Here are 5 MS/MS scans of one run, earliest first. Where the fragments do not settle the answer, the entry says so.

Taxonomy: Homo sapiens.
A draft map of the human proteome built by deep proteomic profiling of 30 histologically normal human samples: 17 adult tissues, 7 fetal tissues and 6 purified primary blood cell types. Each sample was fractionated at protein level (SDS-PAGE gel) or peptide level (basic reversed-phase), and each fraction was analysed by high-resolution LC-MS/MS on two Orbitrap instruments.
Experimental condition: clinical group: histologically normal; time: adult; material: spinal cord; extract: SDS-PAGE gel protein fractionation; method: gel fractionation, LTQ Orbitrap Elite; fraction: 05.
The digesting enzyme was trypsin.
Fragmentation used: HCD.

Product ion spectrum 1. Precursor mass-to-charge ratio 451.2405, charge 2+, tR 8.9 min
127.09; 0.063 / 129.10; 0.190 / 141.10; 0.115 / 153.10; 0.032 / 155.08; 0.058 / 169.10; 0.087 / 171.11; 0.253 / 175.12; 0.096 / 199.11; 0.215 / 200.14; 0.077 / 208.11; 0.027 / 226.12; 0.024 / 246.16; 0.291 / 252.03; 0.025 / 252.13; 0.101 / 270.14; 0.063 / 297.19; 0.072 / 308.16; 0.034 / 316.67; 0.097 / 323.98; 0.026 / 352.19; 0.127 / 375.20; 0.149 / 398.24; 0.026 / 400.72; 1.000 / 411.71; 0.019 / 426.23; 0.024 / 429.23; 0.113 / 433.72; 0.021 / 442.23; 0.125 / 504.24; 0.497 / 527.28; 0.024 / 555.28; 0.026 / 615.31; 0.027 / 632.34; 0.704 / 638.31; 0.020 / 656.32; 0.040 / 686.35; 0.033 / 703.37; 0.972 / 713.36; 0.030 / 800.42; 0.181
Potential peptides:
  TPAKEEAR, probability 99%
PTMs: none; Precursor mass error: -0.1 ppm; Measured neutral mass: 900.466 Da
Assignments: 175.12: y1 +R, 246.16: y2 +A, 375.20: y3 +E, 504.24: y4 +E, 632.34: y5 +K, 316.67: y5²⁺, 703.37: y6 +A, 352.19: y6²⁺, 800.42: y7 +P, 400.72: y7²⁺, 199.11: b2 +TP, 270.14: b3 +A, 398.24: b4 +K, 527.28: b5 +E, 656.32: b6 +E, 615.31: y5-NH3, 308.16: y5-NH3²⁺, 686.35: y6-NH3, 252.13: b3-H2O, 638.31: b6-H2O, 171.11: a2, 442.23: precursor-H2O²⁺, 141.10: PA-CO internal, 169.10: PA internal, 200.14: AK internal, 297.19: PAK internal, 426.23: PAKE internal, 555.28: PAKEE internal

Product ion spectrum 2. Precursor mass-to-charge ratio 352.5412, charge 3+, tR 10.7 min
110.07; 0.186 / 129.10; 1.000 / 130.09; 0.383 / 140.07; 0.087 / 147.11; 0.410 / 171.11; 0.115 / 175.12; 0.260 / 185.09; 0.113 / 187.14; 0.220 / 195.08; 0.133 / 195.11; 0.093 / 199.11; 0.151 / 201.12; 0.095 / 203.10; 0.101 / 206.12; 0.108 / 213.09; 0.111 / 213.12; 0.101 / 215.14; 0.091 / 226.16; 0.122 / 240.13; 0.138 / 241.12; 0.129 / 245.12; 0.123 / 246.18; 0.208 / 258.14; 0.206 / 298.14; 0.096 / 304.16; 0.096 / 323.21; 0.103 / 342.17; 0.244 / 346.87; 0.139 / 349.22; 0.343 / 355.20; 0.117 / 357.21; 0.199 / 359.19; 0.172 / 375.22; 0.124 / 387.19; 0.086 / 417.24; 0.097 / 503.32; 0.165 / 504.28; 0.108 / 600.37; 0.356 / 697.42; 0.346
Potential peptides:
  KETPPKEVK, probability 99%
PTMs: none; Precursor mass error: -0.5 ppm; Measured neutral mass: 1054.602 Da
Assignments: 147.11: y1 +K, 246.18: y2 +V, 375.22: y3 +E, 503.32: y4 +K, 600.37: y5 +P, 697.42: y6 +P, 349.22: y6²⁺, 258.14: b2 +KE, 359.19: b3 +T, 129.10: y1-H2O, 130.09: y1-NH3, 357.21: y3-H2O, 240.13: b2-H2O, 241.12: b2-NH3, 342.17: b3-NH3, 346.87: precursor-NH3³⁺, 171.11: TP-CO internal, 195.11: PP internal, 199.11: TP internal, 226.16: PK internal, 323.21: PPK internal, 355.20: PKE internal

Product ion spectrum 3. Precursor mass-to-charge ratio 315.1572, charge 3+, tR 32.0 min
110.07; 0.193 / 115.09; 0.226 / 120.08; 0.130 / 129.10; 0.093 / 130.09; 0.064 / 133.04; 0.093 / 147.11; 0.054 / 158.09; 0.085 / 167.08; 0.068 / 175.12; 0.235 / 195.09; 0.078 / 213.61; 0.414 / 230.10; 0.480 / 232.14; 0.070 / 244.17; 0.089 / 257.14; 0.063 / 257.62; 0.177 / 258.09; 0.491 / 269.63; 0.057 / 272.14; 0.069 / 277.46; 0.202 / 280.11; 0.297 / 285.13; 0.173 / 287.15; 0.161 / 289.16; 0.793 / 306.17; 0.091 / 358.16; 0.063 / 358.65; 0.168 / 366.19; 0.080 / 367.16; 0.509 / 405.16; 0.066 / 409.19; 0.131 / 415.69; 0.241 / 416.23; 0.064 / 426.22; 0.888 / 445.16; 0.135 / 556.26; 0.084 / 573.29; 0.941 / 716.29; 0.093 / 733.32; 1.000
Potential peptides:
  LPC(+57.02)FHGGR, probability 99%
PTMs: carbamidomethylation on C3; Precursor mass error: +0.4 ppm; Measured neutral mass: 942.450 Da
Assignments: 175.12: y1 +R, 232.14: y2 +G, 289.16: y3 +G, 426.22: y4 +H, 213.61: y4²⁺, 573.29: y5 +F, 287.15: y5²⁺, 733.32: y6 +C(+57.02), 367.16: y6²⁺, 415.69: y7²⁺ +P, 277.46: y7³⁺, 158.09: y1-NH3, 272.14: y3-NH3, 409.19: y4-NH3, 556.26: y5-NH3, 716.29: y6-NH3, 358.65: y6-NH3²⁺, 195.09: HG internal, 230.10: PC(+57.02)-CO internal, 257.14: FH-CO internal, 258.09: PC(+57.02) internal, 285.13: FH internal, 405.16: PC(+57.02)F internal, 445.16: C(+57.02)FH internal, 110.07: Imm-H, 120.08: Imm-F, 133.04: Imm-C(cam)

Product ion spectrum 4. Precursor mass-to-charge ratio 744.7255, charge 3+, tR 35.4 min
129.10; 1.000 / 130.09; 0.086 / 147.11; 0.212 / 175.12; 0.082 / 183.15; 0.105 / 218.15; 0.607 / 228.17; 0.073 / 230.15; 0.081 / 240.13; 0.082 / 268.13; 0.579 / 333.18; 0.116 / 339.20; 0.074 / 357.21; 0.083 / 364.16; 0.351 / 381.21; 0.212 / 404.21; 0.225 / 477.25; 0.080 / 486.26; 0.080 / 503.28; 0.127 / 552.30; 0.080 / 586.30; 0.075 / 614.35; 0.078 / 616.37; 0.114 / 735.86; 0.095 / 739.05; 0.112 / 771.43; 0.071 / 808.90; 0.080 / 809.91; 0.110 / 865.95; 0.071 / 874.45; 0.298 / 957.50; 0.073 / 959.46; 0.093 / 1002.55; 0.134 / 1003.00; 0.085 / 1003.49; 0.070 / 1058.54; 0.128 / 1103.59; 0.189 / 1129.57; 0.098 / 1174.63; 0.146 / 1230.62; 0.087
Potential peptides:
  KVEEKSEEVATKEELVADAK, probability 99%
PTMs: none; Precursor mass error: +0.6 ppm; Measured neutral mass: 2231.155 Da
Assignments: 147.11: y1 +K, 218.15: y2 +A, 333.18: y3 +D, 404.21: y4 +A, 503.28: y5 +V, 616.37: y6 +L, 874.45: y8 +EE, 1002.55: y9 +K, 1103.59: y10 +T, 552.30: y10²⁺, 1174.63: y11 +A, 809.91: y15²⁺, 1003.00: y18²⁺ +EEK, 228.17: b2 +KV, 357.21: b3 +E, 486.26: b4 +E, 614.35: b5 +K, 959.46: b8 +SEE, 1058.54: b9 +V, 1129.57: b10 +A, 1230.62: b11 +T, 808.90: b14²⁺ +KEE, 129.10: y1-H2O, 130.09: y1-NH3, 339.20: b3-H2O, 735.86: b13-NH3²⁺, 739.05: precursor-NH3³⁺, 230.15: TK internal

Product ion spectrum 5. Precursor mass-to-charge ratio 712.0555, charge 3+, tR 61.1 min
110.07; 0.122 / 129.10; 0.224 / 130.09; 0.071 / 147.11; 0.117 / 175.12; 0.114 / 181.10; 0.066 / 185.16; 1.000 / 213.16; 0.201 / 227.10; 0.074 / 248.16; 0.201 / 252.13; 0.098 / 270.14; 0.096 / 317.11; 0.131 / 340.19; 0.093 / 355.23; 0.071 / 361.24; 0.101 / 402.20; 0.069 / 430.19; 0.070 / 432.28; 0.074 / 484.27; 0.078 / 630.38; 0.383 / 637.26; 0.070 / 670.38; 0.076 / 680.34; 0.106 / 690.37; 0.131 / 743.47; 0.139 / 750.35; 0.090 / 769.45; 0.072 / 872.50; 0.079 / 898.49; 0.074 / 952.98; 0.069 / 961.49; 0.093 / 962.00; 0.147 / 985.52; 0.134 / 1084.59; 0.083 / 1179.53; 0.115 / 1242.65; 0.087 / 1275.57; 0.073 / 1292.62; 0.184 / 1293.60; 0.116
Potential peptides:
  LVSN(+0.98)NILHNQQELPTALTK, probability 50%
  LVSNN(+0.98)ILHNQQELPTALTK, probability 50%
The site of the modification is ambiguous.
Measured neutral mass: 2133.145 Da
Assignments, assuming the first: 147.11: y1 +K, 248.16: y2 +T, 361.24: y3 +L, 432.28: y4 +A, 630.38: y6 +PT, 743.47: y7 +L, 872.50: y8 +E, 690.37: y12²⁺, 961.49: y17²⁺, 213.16: b2 +LV, 129.10: y1-H2O, 130.09: y1-NH3, 952.98: y17-NH3²⁺, 985.52: b18-H2O²⁺, 185.16: a2, 252.13: PTA-H2O internal, 270.14: PTA internal, 317.11: SN(+0.98)N internal, 340.19: ELP internal, 430.19: SN(+0.98)NI internal, 484.27: PTALT internal, 110.07: Imm-H